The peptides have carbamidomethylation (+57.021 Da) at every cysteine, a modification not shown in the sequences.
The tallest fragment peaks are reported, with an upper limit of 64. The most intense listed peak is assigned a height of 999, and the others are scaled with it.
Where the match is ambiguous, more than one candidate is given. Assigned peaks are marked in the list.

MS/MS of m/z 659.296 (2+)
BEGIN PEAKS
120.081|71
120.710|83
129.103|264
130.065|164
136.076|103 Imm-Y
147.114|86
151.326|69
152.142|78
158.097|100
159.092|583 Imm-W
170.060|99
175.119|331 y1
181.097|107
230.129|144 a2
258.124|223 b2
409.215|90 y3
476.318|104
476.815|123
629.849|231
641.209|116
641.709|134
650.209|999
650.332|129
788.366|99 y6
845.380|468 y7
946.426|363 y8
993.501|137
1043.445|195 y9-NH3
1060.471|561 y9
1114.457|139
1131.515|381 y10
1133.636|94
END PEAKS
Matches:
1) WANTGESYYAR, 0.99
Mods: none; Molecular formula: C59H80N16O19; Explained intensity: 52%; Order not shown by the fragments: E6-Y8, Y9-A10

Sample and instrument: Protein digestion was performed with trypsin. Instrument: LTQ Orbitrap Elite (fragmentation by HCD).